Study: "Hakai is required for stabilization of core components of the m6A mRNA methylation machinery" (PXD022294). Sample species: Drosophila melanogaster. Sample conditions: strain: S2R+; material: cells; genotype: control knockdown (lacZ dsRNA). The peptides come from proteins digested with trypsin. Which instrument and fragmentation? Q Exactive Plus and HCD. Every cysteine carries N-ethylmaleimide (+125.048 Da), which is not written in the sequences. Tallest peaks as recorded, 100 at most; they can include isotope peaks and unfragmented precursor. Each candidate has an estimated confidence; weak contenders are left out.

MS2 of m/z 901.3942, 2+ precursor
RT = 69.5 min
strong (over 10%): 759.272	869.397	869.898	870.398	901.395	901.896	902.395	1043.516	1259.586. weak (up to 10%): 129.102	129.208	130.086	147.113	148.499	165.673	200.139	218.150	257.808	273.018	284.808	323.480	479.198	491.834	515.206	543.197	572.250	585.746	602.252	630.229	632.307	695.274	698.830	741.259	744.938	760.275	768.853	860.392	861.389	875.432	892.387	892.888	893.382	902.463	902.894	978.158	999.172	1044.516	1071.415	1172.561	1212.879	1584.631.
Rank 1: SNM[+15.9949]GHSEPASGVCSVAK
Confidence in the match: 99%
PTMs: oxidation on M3
Theoretical neutral mass: 1800.7771 Da
Mass error: -1.8 ppm
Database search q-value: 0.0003
Peak labels: 147.113 is y1; 218.150 is y2; 632.307 is y5; 875.432 is y8; 1043.516 is y10; 1172.561 is y11; 1259.586 is y12; 698.830 is y13++; 543.197 is b5; 630.229 is b6; 759.272 is b7; 1071.415 is b11; 585.746 is b12++; 1584.631 is b15; 129.102 is y1-H2O; 130.086 is y1-NH3; 200.139 is y2-H2O; 479.198 is b5-CH4SO; 695.274 is b7-CH4SO; 741.259 is b7-H2O; 515.206 is a5; 869.397 is p-CH4SO++; 892.387 is p-H2O++; 901.395 is p++; 760.275 is b7 iso1; 869.898 is p-CH4SO++ iso1; 870.398 is p-CH4SO++ iso2; 892.888 is p-H2O++ iso1; 893.382 is p-H2O++ iso2; 901.896 is p++ iso1; 902.395 is p++ iso2; 902.894 is p++ iso3; 1044.516 is y10 iso1